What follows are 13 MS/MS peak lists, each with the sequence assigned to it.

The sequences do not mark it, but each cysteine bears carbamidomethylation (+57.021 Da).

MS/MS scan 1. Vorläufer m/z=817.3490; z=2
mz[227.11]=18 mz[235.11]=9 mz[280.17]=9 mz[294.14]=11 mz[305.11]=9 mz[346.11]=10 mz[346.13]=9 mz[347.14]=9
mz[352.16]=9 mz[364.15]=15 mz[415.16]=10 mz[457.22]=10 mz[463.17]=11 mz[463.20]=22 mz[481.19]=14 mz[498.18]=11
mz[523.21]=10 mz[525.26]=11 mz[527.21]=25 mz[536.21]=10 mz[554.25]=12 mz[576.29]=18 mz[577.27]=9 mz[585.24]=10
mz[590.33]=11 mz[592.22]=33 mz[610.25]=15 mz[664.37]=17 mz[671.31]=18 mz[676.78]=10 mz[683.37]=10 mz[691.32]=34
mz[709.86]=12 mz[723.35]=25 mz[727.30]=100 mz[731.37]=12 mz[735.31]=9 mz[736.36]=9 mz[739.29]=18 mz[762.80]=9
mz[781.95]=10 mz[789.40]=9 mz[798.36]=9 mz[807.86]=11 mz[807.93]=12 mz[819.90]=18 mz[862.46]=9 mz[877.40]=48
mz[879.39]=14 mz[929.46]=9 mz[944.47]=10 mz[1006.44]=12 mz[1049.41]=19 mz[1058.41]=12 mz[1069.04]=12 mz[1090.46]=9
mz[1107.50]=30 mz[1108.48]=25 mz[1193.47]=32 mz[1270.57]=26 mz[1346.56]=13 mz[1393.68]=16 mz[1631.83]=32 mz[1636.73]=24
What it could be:
#1 FSEYTEWDLQCR 99%
Calculated mass: 1632.6879 Da
Matched intensity: 32%
Protein's organism: Mus musculus
Assigned peaks: {"877.40": "y6", "691.32": "y5", "1107.50": "y8", "1270.57": "y9", "527.21": "b4", "463.20": "y3", "576.29": "y4", "739.29": "b6-H2O", "364.15": "b3", "610.25": "b5-H2O", "481.19": "internal-SEYT", "1058.41": "b8", "1006.44": "y7", "554.25": "y8++", "235.11": "b2", "735.31": "y11-NH3++", "1090.46": "y8-NH3", "346.13": "b3-H2O"}

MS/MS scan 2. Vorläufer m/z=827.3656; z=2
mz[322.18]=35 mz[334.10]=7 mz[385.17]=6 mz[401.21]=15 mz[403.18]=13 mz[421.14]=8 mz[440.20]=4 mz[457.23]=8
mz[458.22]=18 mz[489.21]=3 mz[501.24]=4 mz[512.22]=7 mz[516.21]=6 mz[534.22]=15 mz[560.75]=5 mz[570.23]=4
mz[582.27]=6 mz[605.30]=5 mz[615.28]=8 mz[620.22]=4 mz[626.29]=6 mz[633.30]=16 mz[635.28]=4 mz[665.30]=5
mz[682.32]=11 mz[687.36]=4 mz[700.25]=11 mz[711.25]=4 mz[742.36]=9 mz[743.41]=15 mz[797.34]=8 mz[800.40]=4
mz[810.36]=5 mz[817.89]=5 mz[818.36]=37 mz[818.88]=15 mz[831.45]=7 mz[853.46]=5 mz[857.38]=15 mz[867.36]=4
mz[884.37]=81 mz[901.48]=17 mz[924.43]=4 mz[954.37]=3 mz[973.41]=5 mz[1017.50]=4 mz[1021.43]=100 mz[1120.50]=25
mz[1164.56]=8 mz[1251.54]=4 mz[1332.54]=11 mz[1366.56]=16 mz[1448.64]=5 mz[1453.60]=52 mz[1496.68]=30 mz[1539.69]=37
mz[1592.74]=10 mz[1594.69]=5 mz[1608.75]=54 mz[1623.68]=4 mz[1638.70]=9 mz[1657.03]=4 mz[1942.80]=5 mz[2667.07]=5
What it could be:
#1 SLSDMVHSDTSGDFR 99%
Calculated mass: 1652.7100 Da
Matched intensity: 55%
Protein's organism: Mus musculus
Assigned peaks: {"1021.43": "y9", "884.37": "y8", "1453.60": "y13", "818.36": "prec-H2O++", "322.18": "y2", "1120.50": "y10", "1366.56": "y12", "633.30": "b6", "534.22": "b5", "857.38": "b8", "403.18": "b4", "1332.54": "b13", "682.32": "y6", "615.28": "b6-H2O", "797.34": "y7", "385.17": "b4-H2O", "516.21": "b5-H2O", "665.30": "y6-NH3", "560.75": "y10++", "605.30": "a6", "867.36": "y8-NH3", "1251.54": "y11"}

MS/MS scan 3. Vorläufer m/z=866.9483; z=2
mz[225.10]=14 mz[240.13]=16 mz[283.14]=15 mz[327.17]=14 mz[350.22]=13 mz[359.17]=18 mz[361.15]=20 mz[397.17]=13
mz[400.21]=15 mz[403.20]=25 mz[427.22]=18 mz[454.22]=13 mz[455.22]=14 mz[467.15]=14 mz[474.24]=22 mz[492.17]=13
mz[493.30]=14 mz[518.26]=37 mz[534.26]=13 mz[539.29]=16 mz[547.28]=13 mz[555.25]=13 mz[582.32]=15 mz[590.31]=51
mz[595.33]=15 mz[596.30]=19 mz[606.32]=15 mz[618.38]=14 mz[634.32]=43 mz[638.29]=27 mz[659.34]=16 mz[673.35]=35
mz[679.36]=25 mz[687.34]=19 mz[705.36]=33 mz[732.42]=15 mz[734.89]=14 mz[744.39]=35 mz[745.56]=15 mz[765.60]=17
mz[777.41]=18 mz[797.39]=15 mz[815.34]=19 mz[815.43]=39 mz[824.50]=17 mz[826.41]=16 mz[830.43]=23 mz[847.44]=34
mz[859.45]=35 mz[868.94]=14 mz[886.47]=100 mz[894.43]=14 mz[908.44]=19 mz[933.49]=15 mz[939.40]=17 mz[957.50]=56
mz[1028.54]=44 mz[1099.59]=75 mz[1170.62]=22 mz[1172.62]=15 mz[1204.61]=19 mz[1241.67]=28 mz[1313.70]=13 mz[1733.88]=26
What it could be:
#1 YGLSAAAAAAAAAAAVEQR 99%
Calculated mass: 1731.8904 Da
Matched intensity: 42%
Protein's organism: Mus musculus
Assigned peaks: {"886.47": "y9", "1099.59": "y12", "957.50": "y10", "1028.54": "y11", "634.32": "b7", "815.43": "y8", "673.35": "y6", "744.39": "y7", "847.44": "b10", "705.36": "b8", "1241.67": "y14", "403.20": "b4-H2O", "1170.62": "y13", "474.24": "b5-H2O", "687.34": "b8-H2O", "606.32": "a7"}

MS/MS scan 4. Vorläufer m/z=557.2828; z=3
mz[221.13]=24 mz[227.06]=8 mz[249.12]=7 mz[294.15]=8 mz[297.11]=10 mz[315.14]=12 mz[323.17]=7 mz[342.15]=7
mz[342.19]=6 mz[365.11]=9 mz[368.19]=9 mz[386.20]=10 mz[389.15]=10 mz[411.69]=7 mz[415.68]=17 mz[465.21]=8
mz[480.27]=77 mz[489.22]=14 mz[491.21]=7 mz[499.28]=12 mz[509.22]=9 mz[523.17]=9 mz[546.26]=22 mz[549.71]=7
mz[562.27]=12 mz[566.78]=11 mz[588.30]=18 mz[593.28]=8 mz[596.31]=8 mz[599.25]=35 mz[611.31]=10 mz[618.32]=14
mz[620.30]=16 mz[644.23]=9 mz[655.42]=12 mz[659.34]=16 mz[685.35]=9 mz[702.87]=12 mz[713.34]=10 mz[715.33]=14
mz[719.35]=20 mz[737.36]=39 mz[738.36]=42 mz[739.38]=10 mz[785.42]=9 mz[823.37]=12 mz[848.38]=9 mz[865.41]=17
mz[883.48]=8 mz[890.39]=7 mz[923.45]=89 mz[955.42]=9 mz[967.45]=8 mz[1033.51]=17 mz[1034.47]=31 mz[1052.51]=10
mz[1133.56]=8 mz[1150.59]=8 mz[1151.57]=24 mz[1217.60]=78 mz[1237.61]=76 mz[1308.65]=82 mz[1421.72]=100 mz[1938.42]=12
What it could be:
#1 TFLASVQWQEHRPA 99%
Calculated mass: 1668.8372 Da
Matched intensity: 48%
Protein's organism: Mus musculus
Assigned peaks: {"1421.72": "y12", "923.45": "y7", "1308.65": "y11", "480.27": "y4", "1237.61": "y10", "737.36": "y6", "1034.47": "y8-NH3", "221.13": "a2", "719.35": "y6-H2O", "1033.51": "y8-H2O", "566.78": "y9-H2O++", "386.20": "internal-ASVQ", "1133.56": "y9-NH3", "1150.59": "y9", "249.12": "b2"}

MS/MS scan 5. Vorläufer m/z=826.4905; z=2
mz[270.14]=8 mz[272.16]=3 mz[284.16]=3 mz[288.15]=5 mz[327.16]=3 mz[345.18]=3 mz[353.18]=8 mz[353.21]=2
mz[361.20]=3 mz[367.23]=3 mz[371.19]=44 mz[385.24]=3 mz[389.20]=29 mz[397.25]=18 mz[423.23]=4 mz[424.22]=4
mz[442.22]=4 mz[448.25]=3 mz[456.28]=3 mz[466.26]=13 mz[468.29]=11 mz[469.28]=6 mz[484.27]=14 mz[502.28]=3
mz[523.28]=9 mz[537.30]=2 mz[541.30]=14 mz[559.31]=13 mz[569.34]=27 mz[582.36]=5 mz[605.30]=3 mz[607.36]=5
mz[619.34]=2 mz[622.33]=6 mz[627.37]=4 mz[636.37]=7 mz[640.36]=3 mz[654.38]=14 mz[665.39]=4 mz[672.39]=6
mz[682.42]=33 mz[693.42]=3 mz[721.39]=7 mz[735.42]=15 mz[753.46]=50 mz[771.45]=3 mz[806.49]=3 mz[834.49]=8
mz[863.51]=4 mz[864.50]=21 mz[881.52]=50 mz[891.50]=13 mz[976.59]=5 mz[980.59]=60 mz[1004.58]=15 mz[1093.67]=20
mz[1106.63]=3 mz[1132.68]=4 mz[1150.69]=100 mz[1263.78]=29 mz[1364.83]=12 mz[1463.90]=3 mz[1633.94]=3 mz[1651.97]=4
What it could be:
#1 STVTIGLVQALTAHLK 99%
Calculated mass: 1650.9669 Da
Matched intensity: 77%
Protein's organism: Mus musculus
Assigned peaks: {"1150.69": "y11", "980.59": "y9", "753.46": "y7", "881.52": "y8", "371.19": "b4-H2O", "682.42": "y6", "389.20": "b4", "1263.78": "y12", "569.34": "y5", "864.50": "y8-NH3", "1093.67": "y10", "397.25": "y3", "484.27": "b5-H2O", "654.38": "b7-H2O", "541.30": "b6-H2O", "559.31": "b6", "1364.83": "y13", "468.29": "y4", "270.14": "b3-H2O", "672.39": "b7", "288.15": "b3", "1651.97": "prec", "863.51": "y8-H2O", "1132.68": "y11-H2O", "665.39": "y6-NH3", "423.23": "internal-LTAH", "502.28": "b5", "385.24": "internal-TIGL", "771.45": "b8", "1463.90": "y14"}

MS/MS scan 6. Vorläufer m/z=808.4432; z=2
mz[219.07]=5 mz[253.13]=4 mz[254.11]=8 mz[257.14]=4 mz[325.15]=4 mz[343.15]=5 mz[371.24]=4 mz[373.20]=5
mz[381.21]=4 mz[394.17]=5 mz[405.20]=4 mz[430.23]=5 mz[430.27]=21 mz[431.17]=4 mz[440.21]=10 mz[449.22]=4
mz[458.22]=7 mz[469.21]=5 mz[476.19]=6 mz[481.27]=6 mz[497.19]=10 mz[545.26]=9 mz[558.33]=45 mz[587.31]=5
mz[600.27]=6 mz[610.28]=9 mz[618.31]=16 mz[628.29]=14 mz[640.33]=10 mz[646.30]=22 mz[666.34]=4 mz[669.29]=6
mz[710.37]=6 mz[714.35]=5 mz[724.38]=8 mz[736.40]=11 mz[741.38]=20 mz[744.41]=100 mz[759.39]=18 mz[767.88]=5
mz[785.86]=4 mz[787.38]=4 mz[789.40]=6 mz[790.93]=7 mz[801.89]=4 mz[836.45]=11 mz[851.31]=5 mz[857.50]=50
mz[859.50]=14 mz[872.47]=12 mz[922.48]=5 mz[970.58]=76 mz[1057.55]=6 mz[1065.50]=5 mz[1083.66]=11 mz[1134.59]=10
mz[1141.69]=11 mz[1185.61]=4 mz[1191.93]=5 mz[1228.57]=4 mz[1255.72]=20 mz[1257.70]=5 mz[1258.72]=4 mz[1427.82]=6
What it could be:
#1 TSTADGLLLWQGVVR 99%
Calculated mass: 1614.8730 Da
Matched intensity: 59%
Protein's organism: Mus musculus
Assigned peaks: {"744.41": "y6", "970.58": "y8", "857.50": "y7", "558.33": "y5", "646.30": "b7", "430.27": "y4", "741.38": "b8-H2O", "1255.72": "y11", "759.39": "b8", "618.31": "a7", "628.29": "b7-H2O", "872.47": "b9", "1083.66": "y9", "476.19": "b5", "1427.82": "y13"}

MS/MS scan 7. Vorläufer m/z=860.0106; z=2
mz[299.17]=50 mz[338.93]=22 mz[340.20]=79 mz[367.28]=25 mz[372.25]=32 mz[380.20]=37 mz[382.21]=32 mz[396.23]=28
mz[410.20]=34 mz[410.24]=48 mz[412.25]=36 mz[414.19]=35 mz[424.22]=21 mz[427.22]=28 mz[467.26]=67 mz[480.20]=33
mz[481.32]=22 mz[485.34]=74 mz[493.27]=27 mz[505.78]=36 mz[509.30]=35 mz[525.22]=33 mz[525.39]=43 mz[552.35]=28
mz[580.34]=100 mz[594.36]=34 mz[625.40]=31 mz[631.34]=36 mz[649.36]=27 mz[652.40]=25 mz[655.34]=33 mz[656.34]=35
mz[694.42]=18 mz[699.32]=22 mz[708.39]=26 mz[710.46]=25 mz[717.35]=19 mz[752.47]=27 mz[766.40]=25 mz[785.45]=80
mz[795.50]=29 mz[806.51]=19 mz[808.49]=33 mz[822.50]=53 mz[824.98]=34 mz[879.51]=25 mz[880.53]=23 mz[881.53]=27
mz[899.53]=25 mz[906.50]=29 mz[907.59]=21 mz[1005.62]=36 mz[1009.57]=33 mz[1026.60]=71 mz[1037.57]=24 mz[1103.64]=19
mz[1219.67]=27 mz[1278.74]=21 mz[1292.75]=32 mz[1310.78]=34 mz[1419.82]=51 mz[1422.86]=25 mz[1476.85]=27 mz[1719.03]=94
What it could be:
#1 APLQGILQLGQDLKPK 90%
Calculated mass: 1718.0091 Da
Matched intensity: 25%
Protein's organism: Mus musculus
Assigned peaks: {"580.34": "b6", "785.45": "y7", "485.34": "y4", "467.26": "b5", "1419.82": "y13-H2O", "410.24": "b4", "414.19": "internal-LGQD", "1009.57": "y9-NH3", "1292.75": "y12-NH3", "552.35": "a6", "880.53": "y8-H2O"}

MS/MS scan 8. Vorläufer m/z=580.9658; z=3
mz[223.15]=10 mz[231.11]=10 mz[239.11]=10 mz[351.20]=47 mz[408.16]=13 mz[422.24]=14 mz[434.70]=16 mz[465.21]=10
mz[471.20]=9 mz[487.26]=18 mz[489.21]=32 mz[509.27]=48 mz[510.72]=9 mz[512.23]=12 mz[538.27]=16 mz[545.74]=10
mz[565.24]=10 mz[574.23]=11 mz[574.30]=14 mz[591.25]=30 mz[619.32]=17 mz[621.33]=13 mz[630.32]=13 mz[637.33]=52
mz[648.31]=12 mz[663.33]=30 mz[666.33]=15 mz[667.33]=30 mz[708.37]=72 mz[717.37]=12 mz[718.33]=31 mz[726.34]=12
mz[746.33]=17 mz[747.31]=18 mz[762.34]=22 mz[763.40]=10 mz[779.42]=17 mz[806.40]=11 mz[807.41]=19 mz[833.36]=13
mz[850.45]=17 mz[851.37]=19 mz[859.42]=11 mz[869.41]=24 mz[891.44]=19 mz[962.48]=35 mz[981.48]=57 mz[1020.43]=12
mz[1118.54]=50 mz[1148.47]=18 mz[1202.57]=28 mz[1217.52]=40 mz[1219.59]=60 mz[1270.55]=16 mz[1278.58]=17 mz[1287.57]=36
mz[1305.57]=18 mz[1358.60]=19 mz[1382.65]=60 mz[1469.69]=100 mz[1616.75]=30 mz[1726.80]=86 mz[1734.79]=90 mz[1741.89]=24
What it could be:
#1 RVFEMVEALQEHPR 90%
Calculated mass: 1739.8777 Da
Matched intensity: 10%
Protein's organism: Mus musculus
Assigned peaks: {"962.48": "b8", "663.33": "b5", "891.44": "b7", "779.42": "y6", "850.45": "y7", "538.27": "y4", "666.33": "y5", "648.31": "y5-H2O"}

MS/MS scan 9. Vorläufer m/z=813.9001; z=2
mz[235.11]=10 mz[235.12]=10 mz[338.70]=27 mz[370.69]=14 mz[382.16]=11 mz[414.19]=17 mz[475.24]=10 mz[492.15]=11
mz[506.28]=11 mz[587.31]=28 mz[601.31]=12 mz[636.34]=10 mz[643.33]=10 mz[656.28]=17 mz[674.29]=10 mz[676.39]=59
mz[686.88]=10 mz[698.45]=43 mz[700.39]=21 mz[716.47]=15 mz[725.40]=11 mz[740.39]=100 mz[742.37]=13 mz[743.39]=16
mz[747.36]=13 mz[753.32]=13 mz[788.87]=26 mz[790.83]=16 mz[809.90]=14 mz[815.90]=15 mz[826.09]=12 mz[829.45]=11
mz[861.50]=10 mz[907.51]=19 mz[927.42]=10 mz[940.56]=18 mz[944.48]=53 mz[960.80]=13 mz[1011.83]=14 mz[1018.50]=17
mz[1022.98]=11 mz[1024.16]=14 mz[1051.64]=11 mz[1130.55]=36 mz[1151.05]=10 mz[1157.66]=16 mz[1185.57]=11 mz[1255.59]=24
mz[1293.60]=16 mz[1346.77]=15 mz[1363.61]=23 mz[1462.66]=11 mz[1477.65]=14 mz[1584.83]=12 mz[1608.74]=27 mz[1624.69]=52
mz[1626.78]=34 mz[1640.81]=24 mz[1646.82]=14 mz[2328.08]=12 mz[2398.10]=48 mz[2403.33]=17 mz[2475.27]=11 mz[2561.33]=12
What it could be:
#1 YAVYWDELPSEVR 90%
Calculated mass: 1625.7726 Da
Matched intensity: 17%
Protein's organism: Mus musculus
Assigned peaks: {"944.48": "y8", "1130.55": "y9", "1626.78": "prec", "587.31": "y5", "700.39": "y6", "1293.60": "y10", "829.45": "y7", "235.11": "b2"}

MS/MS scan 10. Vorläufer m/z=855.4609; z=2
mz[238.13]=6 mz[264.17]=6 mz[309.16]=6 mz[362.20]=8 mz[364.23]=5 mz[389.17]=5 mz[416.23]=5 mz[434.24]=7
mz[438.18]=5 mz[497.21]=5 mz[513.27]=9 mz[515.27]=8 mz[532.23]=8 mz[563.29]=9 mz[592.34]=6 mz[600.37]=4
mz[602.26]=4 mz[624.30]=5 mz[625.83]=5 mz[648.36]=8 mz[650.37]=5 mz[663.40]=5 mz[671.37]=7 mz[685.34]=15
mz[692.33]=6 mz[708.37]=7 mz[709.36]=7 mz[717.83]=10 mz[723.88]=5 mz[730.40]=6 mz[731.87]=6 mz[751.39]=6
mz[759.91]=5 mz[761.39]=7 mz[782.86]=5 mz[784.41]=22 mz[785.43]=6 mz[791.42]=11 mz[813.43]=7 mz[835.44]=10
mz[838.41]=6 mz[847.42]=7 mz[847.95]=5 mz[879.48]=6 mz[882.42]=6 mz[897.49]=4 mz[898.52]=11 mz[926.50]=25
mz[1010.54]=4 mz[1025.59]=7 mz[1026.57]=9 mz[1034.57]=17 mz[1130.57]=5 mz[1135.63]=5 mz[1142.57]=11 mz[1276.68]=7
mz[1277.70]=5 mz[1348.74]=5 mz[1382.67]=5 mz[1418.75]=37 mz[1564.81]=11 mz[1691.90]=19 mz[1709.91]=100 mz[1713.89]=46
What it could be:
#1 KYAAELHLVHWNTK 99%
Calculated mass: 1708.9049 Da
Matched intensity: 52%
Assigned peaks: {"1709.91": "prec", "1418.75": "y12", "926.50": "b8", "784.41": "y6", "1034.57": "y8", "685.34": "y5", "898.52": "a8", "1564.81": "y13-NH3", "791.42": "y13++", "563.29": "b5", "362.20": "y3", "434.24": "b4", "1276.68": "y10", "813.43": "b7", "1025.59": "b9", "264.17": "a2", "879.48": "y7-H2O", "785.43": "a7", "731.87": "b12++", "416.23": "b4-H2O", "1348.74": "b11", "897.49": "y7"}

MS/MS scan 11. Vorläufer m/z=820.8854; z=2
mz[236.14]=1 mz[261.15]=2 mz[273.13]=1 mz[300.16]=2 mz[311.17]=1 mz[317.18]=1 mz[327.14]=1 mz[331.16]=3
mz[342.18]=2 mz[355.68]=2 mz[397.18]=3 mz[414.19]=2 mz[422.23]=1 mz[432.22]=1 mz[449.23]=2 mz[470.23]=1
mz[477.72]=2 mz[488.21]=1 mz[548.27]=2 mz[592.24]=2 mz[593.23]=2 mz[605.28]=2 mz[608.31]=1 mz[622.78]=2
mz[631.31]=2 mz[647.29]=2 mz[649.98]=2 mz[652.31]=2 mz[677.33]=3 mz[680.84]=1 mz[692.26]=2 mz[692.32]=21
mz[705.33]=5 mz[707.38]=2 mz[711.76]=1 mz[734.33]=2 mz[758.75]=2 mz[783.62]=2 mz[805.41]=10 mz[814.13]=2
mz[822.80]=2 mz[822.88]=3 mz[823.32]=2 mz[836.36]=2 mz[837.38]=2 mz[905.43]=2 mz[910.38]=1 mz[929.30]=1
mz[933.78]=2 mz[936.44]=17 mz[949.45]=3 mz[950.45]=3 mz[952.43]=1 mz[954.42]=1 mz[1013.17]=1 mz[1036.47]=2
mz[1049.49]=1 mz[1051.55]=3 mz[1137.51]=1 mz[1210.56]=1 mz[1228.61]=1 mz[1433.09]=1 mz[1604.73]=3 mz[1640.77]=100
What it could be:
#1 SKDTCIMISGESGAGK 99%
Calculated mass: 1639.7546 Da
Matched intensity: 68%
Protein's organism: Mus musculus
Assigned peaks: {"1640.77": "prec", "692.32": "y8", "936.44": "y10", "805.41": "y9", "705.33": "b6", "950.45": "b8 iso1", "331.16": "b3", "949.45": "b8", "605.28": "y7", "548.27": "y6", "647.29": "y13-NH3++", "836.36": "b7", "592.24": "b5", "1036.47": "b9", "432.22": "b4"}

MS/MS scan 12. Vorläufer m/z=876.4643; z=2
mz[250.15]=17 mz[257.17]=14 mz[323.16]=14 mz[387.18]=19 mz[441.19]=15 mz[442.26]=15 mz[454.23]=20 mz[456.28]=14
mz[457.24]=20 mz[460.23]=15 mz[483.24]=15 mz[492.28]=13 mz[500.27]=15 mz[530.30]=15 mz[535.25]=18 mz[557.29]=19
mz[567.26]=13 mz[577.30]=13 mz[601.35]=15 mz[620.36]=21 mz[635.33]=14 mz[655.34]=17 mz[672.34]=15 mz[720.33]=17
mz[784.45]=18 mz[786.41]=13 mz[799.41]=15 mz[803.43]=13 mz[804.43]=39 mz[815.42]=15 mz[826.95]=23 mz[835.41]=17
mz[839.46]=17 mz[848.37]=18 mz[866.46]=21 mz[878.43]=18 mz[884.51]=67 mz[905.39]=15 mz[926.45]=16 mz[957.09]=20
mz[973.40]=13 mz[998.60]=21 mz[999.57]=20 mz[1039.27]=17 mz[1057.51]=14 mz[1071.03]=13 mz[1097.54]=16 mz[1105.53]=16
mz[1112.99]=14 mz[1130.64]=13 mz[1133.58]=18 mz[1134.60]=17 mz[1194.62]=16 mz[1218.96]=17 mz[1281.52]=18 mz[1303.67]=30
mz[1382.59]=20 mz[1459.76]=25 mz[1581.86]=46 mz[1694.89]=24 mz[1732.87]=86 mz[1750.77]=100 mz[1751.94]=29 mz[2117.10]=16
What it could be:
#1 LYTAAVDTIVAVMAEGK 90%
Calculated mass: 1750.9175 Da
Matched intensity: 10%
Protein's organism: Mus musculus
Assigned peaks: {"804.43": "y8", "1303.67": "y13", "1133.58": "y11", "535.25": "y5", "835.41": "b8", "786.41": "y8-H2O"}

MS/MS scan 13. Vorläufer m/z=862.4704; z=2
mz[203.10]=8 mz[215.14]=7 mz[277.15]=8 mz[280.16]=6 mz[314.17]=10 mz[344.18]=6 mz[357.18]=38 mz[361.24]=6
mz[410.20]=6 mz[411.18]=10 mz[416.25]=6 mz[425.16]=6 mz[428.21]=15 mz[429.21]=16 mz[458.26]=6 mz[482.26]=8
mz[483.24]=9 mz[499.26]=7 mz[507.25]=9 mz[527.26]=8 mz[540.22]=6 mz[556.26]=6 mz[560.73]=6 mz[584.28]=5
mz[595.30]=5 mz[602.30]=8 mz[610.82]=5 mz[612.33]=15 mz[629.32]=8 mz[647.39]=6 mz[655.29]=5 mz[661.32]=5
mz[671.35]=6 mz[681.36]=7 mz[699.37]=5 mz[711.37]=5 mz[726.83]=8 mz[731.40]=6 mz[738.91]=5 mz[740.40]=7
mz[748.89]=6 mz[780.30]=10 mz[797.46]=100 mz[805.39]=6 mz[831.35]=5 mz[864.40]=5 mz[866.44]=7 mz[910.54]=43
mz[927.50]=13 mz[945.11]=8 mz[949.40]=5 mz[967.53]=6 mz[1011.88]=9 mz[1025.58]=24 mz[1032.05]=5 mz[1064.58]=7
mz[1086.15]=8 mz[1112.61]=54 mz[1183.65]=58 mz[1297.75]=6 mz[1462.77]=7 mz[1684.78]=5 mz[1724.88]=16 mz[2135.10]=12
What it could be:
#1 NIEALASDLPNLGQLR 90%
Calculated mass: 1722.9264 Da
Matched intensity: 52%
Protein's organism: Mus musculus
Assigned peaks: {"797.46": "y7", "1183.65": "y11", "1112.61": "y10", "910.54": "y8", "357.18": "b3", "1025.58": "y9", "428.21": "b4", "612.33": "b6", "314.17": "internal-IEA", "411.18": "b4-NH3", "740.40": "y14-NH3++", "681.36": "b7-H2O", "410.20": "b4-H2O", "699.37": "b7"}

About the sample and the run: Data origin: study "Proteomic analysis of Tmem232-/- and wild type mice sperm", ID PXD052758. organism=Mus musculus. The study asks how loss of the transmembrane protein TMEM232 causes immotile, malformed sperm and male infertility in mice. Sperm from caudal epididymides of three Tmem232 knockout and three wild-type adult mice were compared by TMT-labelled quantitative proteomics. Proteins were cut into peptides with trypsin. Instrument | timsTOF Pro. Peaks come from MaxQuant's processed lists, in which most multiply charged fragments are given as 1+.